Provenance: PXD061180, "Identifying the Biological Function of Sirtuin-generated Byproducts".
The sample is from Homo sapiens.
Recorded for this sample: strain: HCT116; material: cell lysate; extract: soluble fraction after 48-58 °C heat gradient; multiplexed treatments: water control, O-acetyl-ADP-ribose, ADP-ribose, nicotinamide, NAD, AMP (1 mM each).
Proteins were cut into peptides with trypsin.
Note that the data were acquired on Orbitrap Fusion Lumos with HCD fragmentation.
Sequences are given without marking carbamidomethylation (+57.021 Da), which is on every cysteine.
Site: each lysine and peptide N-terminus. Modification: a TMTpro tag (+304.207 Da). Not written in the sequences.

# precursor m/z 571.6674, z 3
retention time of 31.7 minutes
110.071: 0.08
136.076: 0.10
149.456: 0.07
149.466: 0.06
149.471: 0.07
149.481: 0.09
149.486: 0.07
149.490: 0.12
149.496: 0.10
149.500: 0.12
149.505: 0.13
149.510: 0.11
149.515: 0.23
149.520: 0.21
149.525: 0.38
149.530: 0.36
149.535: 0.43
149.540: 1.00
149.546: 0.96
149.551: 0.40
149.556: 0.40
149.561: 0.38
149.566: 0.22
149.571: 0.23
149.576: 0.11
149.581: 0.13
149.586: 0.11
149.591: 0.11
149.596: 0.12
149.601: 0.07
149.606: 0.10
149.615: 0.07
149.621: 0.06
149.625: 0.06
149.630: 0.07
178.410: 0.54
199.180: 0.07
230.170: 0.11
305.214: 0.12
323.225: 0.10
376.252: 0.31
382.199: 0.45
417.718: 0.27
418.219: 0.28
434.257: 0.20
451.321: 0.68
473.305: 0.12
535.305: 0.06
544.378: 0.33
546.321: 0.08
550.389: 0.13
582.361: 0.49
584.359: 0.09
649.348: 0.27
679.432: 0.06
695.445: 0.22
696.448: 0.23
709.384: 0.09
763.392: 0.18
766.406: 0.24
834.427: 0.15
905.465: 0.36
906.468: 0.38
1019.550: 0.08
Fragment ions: 451.321 y1 +K | 582.361 y2 +M | 695.445 y3 +I | 434.257 b1 +E | 535.305 b2 +T | 649.348 b3 +N | 763.392 b4 +N | 834.427 b5 +A | 905.465 b6 +A | 305.214 intact tag | 906.468 b6 isotope
Putative IDs:
#1 ETNNAAIIMK | high
PTMs: only the fixed ones
Chemical formula: C62[13C]14H131N15[15N]4O22S
Calculated mass: 1711.9788 Da
Error: +0.9 ppm
Backbone bonds with an ion: 9 of 9
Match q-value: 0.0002
Measured neutral mass: 1711.980 Da